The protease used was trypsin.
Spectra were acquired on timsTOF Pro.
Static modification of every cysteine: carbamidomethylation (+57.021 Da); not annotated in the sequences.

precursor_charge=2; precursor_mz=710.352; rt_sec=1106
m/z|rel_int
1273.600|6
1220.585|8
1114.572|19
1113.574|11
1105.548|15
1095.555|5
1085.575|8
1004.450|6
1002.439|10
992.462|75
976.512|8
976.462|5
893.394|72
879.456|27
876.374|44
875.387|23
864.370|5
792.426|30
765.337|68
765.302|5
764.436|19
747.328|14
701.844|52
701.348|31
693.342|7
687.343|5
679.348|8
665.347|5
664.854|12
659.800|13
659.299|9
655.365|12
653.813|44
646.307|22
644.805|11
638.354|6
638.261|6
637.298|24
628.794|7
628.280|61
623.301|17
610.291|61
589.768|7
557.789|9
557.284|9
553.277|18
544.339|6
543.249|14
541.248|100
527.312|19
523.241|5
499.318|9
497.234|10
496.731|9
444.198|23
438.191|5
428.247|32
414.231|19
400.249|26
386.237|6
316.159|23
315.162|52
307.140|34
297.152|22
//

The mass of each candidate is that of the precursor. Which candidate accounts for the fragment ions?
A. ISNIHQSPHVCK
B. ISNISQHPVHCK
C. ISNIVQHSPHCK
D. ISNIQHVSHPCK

ISNIVQHSPHCK, candidate C. Looking at matched b and y ions, we get 12 for A, 14 for B, 22 for C and 16 for D.

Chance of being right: 99%
Assignments: 307.140 -> y2 +CK, 444.198 -> y3 +H, 541.248 -> y4 +P, 628.280 -> y5 +S, 765.337 -> y6 +H, 893.394 -> y7 +Q, 992.462 -> y8 +V, 496.731 -> y8²⁺, 1105.548 -> y9 +I, 553.277 -> y9²⁺, 610.291 -> y10²⁺ +N, 653.813 -> y11²⁺ +S, 315.162 -> b3 +ISN, 428.247 -> b4 +I, 527.312 -> b5 +V, 655.365 -> b6 +Q, 792.426 -> b7 +H, 879.456 -> b8 +S, 976.512 -> b9 +P, 1113.574 -> b10 +H, 557.284 -> b10²⁺, 1273.600 -> b11 +C, 637.298 -> b11²⁺, 523.241 -> y4-H2O, 747.328 -> y6-H2O, 875.387 -> y7-H2O, 876.374 -> y7-NH3, 438.191 -> y7-H2O²⁺, 644.805 -> y11-H2O²⁺, 297.152 -> b3-H2O, 1095.555 -> b10-H2O, 628.794 -> b11-NH3²⁺, 400.249 -> a4, 499.318 -> a5, 764.436 -> a7, 1085.575 -> a10, 701.348 -> precursor-H2O²⁺, 701.844 -> precursor-NH3²⁺, 414.231 -> SNIV internal, 497.234 -> y8²⁺ isotope, 557.789 -> b10²⁺ isotope